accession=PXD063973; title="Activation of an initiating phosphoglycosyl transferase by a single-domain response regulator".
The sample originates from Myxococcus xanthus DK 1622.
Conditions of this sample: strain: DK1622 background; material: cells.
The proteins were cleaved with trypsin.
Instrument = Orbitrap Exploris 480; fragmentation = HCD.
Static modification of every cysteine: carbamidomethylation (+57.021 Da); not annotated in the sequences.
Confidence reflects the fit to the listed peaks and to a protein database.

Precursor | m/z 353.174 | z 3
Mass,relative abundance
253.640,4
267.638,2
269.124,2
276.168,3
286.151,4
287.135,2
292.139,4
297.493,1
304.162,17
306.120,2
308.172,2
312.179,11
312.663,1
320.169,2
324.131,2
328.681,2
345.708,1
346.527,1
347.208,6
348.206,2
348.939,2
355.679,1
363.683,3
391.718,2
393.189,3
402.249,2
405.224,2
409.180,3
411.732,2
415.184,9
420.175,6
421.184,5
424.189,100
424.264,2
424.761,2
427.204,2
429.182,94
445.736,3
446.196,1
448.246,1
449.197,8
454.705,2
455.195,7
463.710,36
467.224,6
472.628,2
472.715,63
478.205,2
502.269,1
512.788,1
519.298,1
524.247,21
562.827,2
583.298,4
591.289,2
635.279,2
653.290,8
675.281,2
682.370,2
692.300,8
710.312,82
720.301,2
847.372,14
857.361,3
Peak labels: 304.162 = y(2), 467.224 = y(3), 524.247 = y(4), 653.290 = y(5), 710.312 = y(6), 847.372 = y(7), 424.189 = y(7)²⁺, 472.715 = y(8)²⁺, 348.206 = b(3), 405.224 = b(4), 267.638 = b(5)²⁺, 591.289 = b(6), 286.151 = y(2)-H2O, 287.135 = y(2)-NH3, 635.279 = y(5)-H2O, 692.300 = y(6)-H2O, 415.184 = y(7)-H2O²⁺, 463.710 = y(8)-H2O²⁺, 292.139 = int. PHG, 306.120 = int. HGE-H2O, 324.131 = int. HGE, 421.184 = int. PHGE, 478.205 = int. PHGEG
Putative peptide: LPHGEGYER, 0.99
PTMs: none | Calculated mass: 1056.4989 Da | Intensity explained: 66% | Cleavages seen: 7 of 8 | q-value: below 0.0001 | From protein: Lipoyl synthase (lipA, Q1D4N0) | Protein's organism: Myxococcus xanthus | Observed mass: 1056.500 Da | Stretches of unproven order: E8-R9